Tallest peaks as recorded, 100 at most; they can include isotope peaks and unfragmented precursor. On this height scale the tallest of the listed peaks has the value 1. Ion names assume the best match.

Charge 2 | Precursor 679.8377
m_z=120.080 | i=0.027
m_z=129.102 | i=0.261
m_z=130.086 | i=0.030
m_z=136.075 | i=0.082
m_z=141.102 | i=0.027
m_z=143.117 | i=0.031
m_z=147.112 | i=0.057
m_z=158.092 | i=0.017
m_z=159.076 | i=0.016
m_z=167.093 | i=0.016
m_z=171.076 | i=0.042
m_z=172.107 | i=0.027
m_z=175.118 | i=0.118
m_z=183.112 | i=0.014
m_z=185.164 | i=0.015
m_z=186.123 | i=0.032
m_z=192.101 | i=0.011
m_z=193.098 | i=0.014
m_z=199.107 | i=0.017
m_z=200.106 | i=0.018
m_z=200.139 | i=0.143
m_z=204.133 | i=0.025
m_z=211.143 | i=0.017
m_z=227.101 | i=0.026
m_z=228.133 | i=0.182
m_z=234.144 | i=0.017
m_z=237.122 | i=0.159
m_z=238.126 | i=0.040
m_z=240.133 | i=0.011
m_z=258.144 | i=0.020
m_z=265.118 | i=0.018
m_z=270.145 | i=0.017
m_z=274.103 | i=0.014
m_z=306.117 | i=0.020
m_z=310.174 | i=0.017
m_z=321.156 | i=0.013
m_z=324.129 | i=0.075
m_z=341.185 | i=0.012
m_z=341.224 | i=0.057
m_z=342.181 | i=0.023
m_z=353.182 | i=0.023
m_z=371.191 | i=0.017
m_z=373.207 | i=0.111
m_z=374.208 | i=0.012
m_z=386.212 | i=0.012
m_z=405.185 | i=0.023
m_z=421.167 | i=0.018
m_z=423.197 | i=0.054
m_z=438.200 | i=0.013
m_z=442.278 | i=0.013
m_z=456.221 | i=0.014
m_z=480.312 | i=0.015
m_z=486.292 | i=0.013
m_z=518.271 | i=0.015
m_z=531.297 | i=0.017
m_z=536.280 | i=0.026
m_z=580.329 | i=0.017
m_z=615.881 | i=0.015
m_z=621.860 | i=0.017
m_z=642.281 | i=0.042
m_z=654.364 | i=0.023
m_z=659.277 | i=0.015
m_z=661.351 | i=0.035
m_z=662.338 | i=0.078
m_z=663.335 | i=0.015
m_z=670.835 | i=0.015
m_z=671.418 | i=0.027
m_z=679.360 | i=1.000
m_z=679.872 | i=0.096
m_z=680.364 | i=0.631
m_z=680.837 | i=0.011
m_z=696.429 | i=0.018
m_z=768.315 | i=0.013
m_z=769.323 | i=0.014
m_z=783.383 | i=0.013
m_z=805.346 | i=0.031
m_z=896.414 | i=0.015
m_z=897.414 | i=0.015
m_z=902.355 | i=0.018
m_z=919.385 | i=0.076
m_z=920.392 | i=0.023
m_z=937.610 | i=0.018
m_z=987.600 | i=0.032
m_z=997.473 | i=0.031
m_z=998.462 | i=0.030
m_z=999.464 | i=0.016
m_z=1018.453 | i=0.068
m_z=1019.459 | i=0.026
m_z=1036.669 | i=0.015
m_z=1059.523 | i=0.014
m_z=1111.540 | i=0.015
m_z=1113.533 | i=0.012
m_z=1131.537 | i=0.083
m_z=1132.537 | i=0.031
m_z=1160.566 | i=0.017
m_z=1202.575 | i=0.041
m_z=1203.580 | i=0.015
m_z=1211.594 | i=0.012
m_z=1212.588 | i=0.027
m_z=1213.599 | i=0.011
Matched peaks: 129.102 a(1) | 130.086 y(1)-NH3 | 136.075 immonium Y | 147.112 y(1) | 186.123 y(2)-H2O | 200.139 a(2) | 204.133 y(2) | 228.133 b(2) | 456.221 y(4) | 642.281 y(6) | 670.835 precursor-H2O 2+ | 805.346 y(7) | 902.355 y(8)-NH3 | 919.385 y(8) | 920.392 y(8) M+1 | 1018.453 y(9) | 1019.459 y(9) M+1 | 1113.533 y(10)-H2O | 1131.537 y(10) | 1132.537 y(10) M+1 | 1202.575 y(11) | 1203.580 y(11) M+1
First choice: [+57.0215]-VALVNYGEDHGK 85%
Molecular formula: C59H91N17O20 | Calculated mass: 1357.6626 Da | Mass error: -1.3 ppm | Cleavages seen: 9 of 11 | Order not fixed by the main ion series: G7-E8, D9-H10

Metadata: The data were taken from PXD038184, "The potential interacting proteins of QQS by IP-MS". Sampled organism(s): Arabidopsis thaliana. The study looks for proteins that interact with QQS during Arabidopsis pollen development. Anther proteins from wild type and from plants overexpressing tagged QQS (35S:QQS-Flag or 35S:QQS-GFP) at flower stages 12-15 were immunoprecipitated with anti-Flag or GFP-Trap beads and analysed by mass spectrometry. Protease for the digest: trypsin. The fragmentation method was HCD, and the measurements were made on LTQ.